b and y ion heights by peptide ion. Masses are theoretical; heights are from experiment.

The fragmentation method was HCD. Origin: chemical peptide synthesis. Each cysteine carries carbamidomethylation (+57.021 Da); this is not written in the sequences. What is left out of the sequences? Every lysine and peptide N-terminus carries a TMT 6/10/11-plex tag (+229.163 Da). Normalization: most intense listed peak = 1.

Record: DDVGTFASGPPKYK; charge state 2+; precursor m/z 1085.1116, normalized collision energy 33
345.197  0.39 <b1>
376.276  0.37 <y1>
460.224  1.00 <b2>
539.339  0.16 <y2>
559.292  0.24 <b3>
616.314  0.15 <b4>
617.882  0.10 <y7^2+>
653.400  0.05 <y8^2+>
717.362  0.20 <b5>
726.934  0.06 <y9^2+>
805.969  0.09 <y11^2+>
815.946  0.15 <b12^2+>
855.503  0.08 <y12^2+>
864.430  0.29 <b6>
896.597  0.04 <y3>
897.477  0.05 <b13^2+>
913.017  0.09 <y13^2+>
993.650  0.17 <y4>
1022.499  0.16 <b8>
1079.521  0.16 <b9>
1090.703  0.38 <y5>
1147.724  0.33 <y6>
1234.756  0.23 <y7>
1305.793  0.17 <y8>
1452.861  0.09 <y9>
1610.931  0.10 <y11>

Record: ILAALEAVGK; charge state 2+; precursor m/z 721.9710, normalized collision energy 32
343.254  1.00 <b1>
376.276  0.22 <y1>
433.297  0.85 <y2>
456.338  0.73 <b2>
527.375  0.75 <b3>
532.366  0.45 <y3>
598.413  0.74 <b4>
603.403  0.67 <y4>
711.497  0.55 <b5>
732.445  0.68 <y5>
840.539  0.63 <b6>
845.529  0.55 <y6>
911.576  0.52 <b7>
916.567  0.63 <y7>
987.604  0.69 <y8>
1010.645  0.44 <b8>
1067.666  0.12 <b9>
1100.688  0.90 <y9>

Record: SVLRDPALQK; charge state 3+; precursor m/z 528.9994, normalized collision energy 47
317.202  0.49 <b1>
343.232  0.35 <b4^2+>
376.276  0.79 <y1>
400.745  0.62 <b5^2+>
416.271  1.00 <b2>
449.271  0.03 <b6^2+>
484.790  0.10 <b7^2+>
504.334  0.62 <y2>
528.822  0.01 <y7^2+>
529.355  0.55 <b3>
541.332  0.05 <b8^2+>
585.364  0.02 <y8^2+>
605.361  0.04 <b9^2+>
617.418  0.34 <y3>
685.456  0.06 <b4>
688.456  0.17 <y4>
785.508  0.34 <y5>
800.483  0.09 <b5>
897.536  0.02 <b6>
900.535  0.04 <y6>
968.573  0.03 <b7>
1081.657  0.02 <b8>

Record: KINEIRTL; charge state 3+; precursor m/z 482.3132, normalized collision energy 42
132.102  0.12 <y1>
233.150  0.11 <y2>
294.218  0.20 <b1^2+>
350.760  0.13 <b2^2+>
389.251  0.23 <y3>
407.781  0.43 <b3^2+>
472.302  1.00 <b4^2+>
502.335  0.34 <y4>
528.845  0.21 <b5^2+>
631.377  0.05 <y5>
745.420  0.12 <y6>
858.504  0.10 <y7>
943.598  0.02 <b4>

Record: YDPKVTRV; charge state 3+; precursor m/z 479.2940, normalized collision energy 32
393.234  0.01 <b1>
416.284  0.03 <y5^2+>
464.811  1.00 <y6^2+>
481.789  0.08 <b4^2+>
508.260  0.53 <b2>
522.324  0.01 <y7^2+>
531.323  0.06 <b5^2+>
581.847  0.03 <b6^2+>

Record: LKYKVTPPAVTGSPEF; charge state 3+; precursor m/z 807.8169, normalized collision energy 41
166.086  0.21 <y1>
295.129  0.10 <y2>
343.254  0.10 <b1>
350.760  0.02 <b2^2+>
392.182  0.55 <y3>
432.291  0.02 <b3^2+>
479.214  0.03 <y4>
610.920  0.58 <b4^2+>
660.455  0.51 <b5^2+>
700.512  0.20 <b2>
710.978  1.00 <b6^2+>
759.505  0.08 <b7^2+>
808.031  0.03 <b8^2+>
843.550  0.39 <b9^2+>
863.576  0.10 <b3>
893.084  0.08 <b10^2+>
943.608  0.02 <b11^2+>
972.118  0.02 <b12^2+>
1220.833  0.17 <b4>
1319.902  0.09 <b5>
1420.949  0.09 <b6>

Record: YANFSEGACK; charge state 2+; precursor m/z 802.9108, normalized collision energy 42
376.276  0.43 <y1>
393.234  1.00 <b1>
464.271  0.48 <b2>
536.306  0.32 <y2>
578.314  0.51 <b3>
607.344  0.10 <y3>
664.365  0.30 <y4>
725.382  0.16 <b4>
793.408  0.09 <y5>
812.414  0.11 <b5>
880.440  0.14 <y6>
941.457  0.09 <b6>
998.478  0.11 <b7>
1027.508  0.06 <y7>
1069.515  0.03 <b8>
1141.551  0.04 <y8>
1212.588  0.04 <y9>
1229.546  0.01 <b9>

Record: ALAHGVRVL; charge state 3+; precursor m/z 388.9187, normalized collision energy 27
132.102  0.03 <y1>
301.207  0.09 <b1>
311.697  0.22 <b4^2+>
340.208  0.08 <b5^2+>
340.714  0.42 <y6^2+>
376.232  0.04 <y7^2+>
387.271  0.04 <y3>
389.742  0.02 <b6^2+>
414.291  0.35 <b2>
432.774  0.01 <y8^2+>
467.793  0.02 <b7^2+>
485.328  1.00 <b3>
486.340  0.27 <y4>
517.327  0.01 <b8^2+>
543.361  0.98 <y5>
680.420  0.09 <y6>
751.457  0.01 <y7>

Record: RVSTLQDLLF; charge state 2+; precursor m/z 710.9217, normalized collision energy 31
166.086  0.03 <y1>
279.170  0.05 <y2>
457.785  0.04 <b6^2+>
507.281  0.01 <y4>
515.298  1.00 <b7^2+>
571.840  0.53 <b8^2+>
628.382  0.31 <b9^2+>
786.503  0.02 <b5>
914.562  0.03 <b6>
1029.589  0.16 <b7>
1142.673  0.10 <b8>
1255.757  0.02 <b9>

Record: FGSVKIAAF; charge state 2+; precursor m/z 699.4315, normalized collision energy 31
166.086  0.02 <y1>
377.239  0.15 <b1>
434.260  0.05 <b2>
489.313  0.30 <b5^2+>
521.292  0.07 <b3>
545.855  0.48 <b6^2+>
581.373  1.00 <b7^2+>
616.892  0.88 <b8^2+>
620.361  0.10 <b4>
778.502  0.12 <y5>
877.571  0.05 <y6>
964.603  0.06 <y7>
977.618  0.02 <b5>
1021.624  0.29 <y8>

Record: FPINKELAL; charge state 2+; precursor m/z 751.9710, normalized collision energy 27
377.239  1.00 <b1>
474.291  0.02 <b2>
529.842  0.08 <b5^2+>
563.855  0.13 <y8^2+>
587.375  0.04 <b3>
594.363  0.32 <b6^2+>
650.905  0.54 <b7^2+>
686.424  0.75 <b8^2+>
701.418  0.04 <b4>
802.524  0.03 <y5>
916.567  0.04 <y6>
1126.703  0.48 <y8>

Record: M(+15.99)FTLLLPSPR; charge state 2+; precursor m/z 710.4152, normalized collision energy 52
175.119  0.89 <y1>
272.172  1.00 <y2>
359.204  0.07 <y3>
377.206  0.22 <b1>
456.257  0.78 <y4>
524.274  0.07 <b2>
569.341  0.19 <y5>
625.322  0.15 <b3>
682.425  0.07 <y6>
738.406  0.11 <b4>
795.509  0.41 <y7>
896.556  0.04 <y8>
1043.625  0.04 <y9>

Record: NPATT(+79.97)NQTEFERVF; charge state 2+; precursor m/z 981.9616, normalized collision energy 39
166.086  0.01 <y1>
265.155  0.02 <y2>
344.213  1.00 <b1>
421.256  0.16 <y3>
441.266  0.11 <b2>
512.303  0.12 <b3>
550.298  0.04 <y4>
613.351  0.02 <b4>
697.367  0.14 <y5>
794.365  0.02 <b5>
826.409  0.05 <y6>
908.408  0.02 <b6>
927.457  0.07 <y7>
1036.466  0.01 <b7>
1055.516  0.04 <y8>
1169.559  0.09 <y9>
1350.573  0.10 <y10>